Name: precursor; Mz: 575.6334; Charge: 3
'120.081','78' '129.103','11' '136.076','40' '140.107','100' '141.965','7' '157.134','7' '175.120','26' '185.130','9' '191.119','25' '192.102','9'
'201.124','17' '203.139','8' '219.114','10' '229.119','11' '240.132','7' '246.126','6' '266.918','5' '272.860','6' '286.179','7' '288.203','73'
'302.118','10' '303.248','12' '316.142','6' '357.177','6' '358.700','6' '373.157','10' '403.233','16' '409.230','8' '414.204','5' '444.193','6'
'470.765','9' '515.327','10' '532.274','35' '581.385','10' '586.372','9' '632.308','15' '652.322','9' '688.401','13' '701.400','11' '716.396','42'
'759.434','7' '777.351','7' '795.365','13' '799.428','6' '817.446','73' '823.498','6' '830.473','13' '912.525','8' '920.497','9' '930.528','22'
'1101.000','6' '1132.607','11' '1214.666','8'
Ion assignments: [(175.120, "y1"), (288.203, "y2"), (403.233, "y3"), (532.274, "y4"), (716.396, "y5"), (358.700, "y5^2"), (817.446, "y6"), (409.230, "y6^2"), (930.528, "y7"), (219.114, "b2"), (632.308, "b6"), (795.365, "b7"), (799.428, "y6-18"), (912.525, "y7-18"), (1132.607, "y9-18"), (373.157, "b4-18"), (777.351, "b7-18"), (191.119, "a2"), (201.124, "internal DL-28"), (229.119, "internal DL"), (286.179, "internal TK[+56.0262]"), (357.177, "internal GDK[+56.0262]"), (120.081, "imm. F"), (136.076, "imm. Y")]
First choice: FAGDK[+56.0262]GYLTK[+56.0262]EDLR (confidence 90%)
Mods: propionylation on K5 and propionylation on K10
Monoisotopic mass: 1723.8781 Da
Explained intensity: 63%
Backbone bonds with an ion: 9 of 13
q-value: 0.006
Precursor neutral mass: 1723.878 Da
Residues whose order the peaks leave open: F1-A2, G3-G6

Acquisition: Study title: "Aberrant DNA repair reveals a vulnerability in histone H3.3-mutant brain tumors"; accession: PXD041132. The analysed material came from Homo sapiens. Conditions of this sample: strain: U2OS; material: cells (histone gel bands from total extract). Peptides were generated by digestion with trypsin. Note that the data were acquired on Q Exactive HF with HCD fragmentation.